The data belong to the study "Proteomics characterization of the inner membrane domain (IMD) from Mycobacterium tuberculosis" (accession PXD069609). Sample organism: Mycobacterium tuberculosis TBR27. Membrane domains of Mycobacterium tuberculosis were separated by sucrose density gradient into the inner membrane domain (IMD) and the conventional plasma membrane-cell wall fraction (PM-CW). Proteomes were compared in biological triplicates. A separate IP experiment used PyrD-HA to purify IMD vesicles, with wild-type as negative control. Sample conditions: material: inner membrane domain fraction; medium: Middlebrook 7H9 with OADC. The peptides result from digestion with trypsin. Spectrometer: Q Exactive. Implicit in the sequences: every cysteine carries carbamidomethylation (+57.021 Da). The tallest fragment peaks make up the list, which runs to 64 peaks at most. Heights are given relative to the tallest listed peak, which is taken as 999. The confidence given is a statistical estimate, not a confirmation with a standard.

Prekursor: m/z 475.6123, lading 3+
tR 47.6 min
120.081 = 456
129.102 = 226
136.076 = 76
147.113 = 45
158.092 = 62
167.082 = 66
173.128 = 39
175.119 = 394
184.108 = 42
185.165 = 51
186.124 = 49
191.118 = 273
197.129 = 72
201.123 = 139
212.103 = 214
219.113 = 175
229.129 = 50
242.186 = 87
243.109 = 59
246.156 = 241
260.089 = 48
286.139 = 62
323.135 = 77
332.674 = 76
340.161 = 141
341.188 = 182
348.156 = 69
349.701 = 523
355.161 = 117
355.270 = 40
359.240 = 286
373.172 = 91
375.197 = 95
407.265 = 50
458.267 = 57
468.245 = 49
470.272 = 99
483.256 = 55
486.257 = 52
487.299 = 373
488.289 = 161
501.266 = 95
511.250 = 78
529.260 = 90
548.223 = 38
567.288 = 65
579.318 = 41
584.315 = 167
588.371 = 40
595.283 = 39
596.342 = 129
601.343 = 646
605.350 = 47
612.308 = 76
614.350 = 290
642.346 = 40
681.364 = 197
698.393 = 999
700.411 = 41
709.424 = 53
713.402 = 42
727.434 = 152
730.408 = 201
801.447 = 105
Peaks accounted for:
* 175.12 = y1 +R
* 246.16 = y2 +A
* 359.24 = y3 +L
* 487.30 = y4 +Q
* 601.34 = y5 +N
* 698.39 = y6 +P
* 349.70 = y6++
* 242.19 = b2 +LK
* 355.27 = b3 +L
* 614.35 = b6 +DGS
* 727.43 = b7 +I
* 158.09 = y1-NH3
* 229.13 = y2-NH3
* 470.27 = y4-NH3
* 584.32 = y5-NH3
* 681.36 = y6-NH3
* 341.19 = y6-NH3++
* 596.34 = b6-H2O
* 709.42 = b7-H2O
* 173.13 = int. SI-CO
* 184.11 = int. PN-CO
* 201.12 = int. SI
* 212.10 = int. PN
* 243.11 = int. NQ
* 260.09 = int. DGS
* 286.14 = int. LDG
* 340.16 = int. PNQ
* 373.17 = int. LDGS
Peptide: LKLDGSIPNQLAR 0.99
Chemical formula: C62H109N19O19; Error: +0.3 ppm; Cleavages seen: 9 of 12; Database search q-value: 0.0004; Protein: Uncharacterized protein Rv1360 (Rv1360, P9WM03); Protein's organism: Mycobacterium tuberculosis; Observed mass: 1423.815 Da; Order taken from the database: L1-K2, D4-S6